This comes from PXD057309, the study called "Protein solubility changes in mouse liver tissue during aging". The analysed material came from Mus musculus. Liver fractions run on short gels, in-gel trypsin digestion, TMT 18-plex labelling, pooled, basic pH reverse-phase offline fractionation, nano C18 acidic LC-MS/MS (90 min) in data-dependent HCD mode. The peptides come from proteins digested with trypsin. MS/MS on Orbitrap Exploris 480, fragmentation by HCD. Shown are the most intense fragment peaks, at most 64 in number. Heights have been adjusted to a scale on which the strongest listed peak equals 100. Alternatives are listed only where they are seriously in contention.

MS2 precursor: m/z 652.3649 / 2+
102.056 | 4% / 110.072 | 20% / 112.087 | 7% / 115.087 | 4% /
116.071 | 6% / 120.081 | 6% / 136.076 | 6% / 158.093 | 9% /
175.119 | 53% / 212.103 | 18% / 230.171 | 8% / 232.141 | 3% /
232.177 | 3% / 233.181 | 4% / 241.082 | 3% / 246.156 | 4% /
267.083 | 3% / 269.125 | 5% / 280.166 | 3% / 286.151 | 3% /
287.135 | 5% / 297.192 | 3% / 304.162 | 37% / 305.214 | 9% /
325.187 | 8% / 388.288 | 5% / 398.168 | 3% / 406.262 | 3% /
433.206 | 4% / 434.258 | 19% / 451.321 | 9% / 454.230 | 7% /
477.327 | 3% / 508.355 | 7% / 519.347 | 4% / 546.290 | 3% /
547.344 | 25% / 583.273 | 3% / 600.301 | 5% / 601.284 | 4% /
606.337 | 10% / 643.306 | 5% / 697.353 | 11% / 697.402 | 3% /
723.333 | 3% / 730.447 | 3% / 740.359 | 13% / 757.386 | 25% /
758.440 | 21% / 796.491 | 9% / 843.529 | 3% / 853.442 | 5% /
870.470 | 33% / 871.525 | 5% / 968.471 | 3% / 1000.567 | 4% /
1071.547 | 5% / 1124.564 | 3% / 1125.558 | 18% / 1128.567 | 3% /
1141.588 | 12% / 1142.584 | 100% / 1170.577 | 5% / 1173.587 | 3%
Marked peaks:
imm(E): 102.06
imm(R-17): 112.09
y1-17: 158.09
y1: 175.12
int(PN): 212.10
y2-18: 286.15
y2-17: 287.14
y2: 304.16
whole tag: 305.21
int(LPN): 325.19
a1: 406.26
y3: 433.21
b1: 434.26
int(PNIE): 454.23
a2: 519.35
y4: 546.29
b2: 547.34
int(PNIEE): 583.27
y5-17: 643.31
a4: 730.45
y6-17: 740.36
y6: 757.39
b4: 758.44
a5: 843.53
y7-17: 853.44
y7: 870.47
b5: 871.53
b6: 1000.57
Best candidate: (tmtpro)-ELPNIEER
Posterior probability: 0.99
Error: +3.7 ppm; Matched intensity: 52%; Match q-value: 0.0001; From protein: Collagen alpha-3(VI) chain (Col6a3, E9PWQ3); Position in protein: 1598-1605; Protein's organism: Mus musculus; Precursor neutral mass: 1302.715 Da; Order not shown by the fragments: P3-N4